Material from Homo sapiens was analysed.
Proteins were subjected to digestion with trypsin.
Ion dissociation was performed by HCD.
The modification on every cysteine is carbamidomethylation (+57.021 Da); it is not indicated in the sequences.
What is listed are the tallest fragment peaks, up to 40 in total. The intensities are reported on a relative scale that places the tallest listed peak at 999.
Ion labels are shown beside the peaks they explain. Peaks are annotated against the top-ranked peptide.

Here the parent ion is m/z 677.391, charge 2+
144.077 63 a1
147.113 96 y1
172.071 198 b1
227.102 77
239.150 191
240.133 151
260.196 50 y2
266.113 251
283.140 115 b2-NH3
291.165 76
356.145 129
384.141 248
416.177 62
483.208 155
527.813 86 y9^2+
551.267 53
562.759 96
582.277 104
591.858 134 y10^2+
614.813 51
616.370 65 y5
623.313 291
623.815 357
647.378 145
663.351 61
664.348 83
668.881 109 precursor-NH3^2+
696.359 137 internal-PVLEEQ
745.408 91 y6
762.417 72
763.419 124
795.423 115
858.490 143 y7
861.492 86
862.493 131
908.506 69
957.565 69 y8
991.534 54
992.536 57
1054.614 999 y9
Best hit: [Carbamyl]-QKPVLEEQVIK, probability 0.99
Modified residues: carbamylation on the N-terminus; Formula: C60H104N16O19; Monoisotopic mass: 1352.7664 Da; Intensity explained: 42%; Cleavages seen: 8 of 10; From protein: Kinectin (KTN1, Q86UP2); Position in protein: 121-131; Taxon: Homo sapiens; Measured neutral mass: 1352.767 Da